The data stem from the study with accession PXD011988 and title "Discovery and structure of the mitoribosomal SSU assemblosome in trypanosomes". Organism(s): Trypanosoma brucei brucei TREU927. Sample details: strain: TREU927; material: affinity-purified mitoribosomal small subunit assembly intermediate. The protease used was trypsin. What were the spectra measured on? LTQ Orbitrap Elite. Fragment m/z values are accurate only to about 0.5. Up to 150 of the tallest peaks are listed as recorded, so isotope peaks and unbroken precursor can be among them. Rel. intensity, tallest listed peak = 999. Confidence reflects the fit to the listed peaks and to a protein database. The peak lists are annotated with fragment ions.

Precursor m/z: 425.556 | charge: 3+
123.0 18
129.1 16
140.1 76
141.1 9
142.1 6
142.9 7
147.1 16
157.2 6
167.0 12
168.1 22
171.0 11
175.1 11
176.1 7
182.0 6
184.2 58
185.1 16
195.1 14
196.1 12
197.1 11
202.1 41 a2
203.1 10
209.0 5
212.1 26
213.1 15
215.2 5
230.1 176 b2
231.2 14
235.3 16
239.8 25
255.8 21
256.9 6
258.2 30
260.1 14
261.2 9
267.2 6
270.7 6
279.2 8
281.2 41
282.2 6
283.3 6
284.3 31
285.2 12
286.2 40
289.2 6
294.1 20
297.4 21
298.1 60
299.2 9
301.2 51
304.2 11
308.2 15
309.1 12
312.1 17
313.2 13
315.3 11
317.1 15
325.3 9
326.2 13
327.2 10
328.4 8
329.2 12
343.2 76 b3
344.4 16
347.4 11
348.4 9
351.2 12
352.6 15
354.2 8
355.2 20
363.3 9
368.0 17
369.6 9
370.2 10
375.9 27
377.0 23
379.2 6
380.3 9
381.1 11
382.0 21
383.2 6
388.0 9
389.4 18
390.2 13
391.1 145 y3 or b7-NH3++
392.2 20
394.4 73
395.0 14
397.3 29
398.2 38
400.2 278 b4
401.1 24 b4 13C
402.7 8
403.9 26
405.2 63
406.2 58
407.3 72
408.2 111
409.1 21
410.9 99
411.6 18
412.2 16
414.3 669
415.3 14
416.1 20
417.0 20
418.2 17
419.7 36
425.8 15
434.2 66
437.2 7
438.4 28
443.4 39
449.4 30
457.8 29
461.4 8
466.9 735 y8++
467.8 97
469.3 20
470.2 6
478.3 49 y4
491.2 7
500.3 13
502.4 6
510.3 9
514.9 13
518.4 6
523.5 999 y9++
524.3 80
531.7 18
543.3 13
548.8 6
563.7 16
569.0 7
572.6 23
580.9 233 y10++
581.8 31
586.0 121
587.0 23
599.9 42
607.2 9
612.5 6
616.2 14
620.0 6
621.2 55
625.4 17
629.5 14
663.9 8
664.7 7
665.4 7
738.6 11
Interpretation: NDIGHLFSPFK (secure)
Mods: none; Formula: C60H87N15O16; Explained intensity: 43%; Backbone bonds with an ion: 5 of 10; Neutral mass: 1273.646 Da; Residues whose order the peaks leave open: H5-F7, S8-K11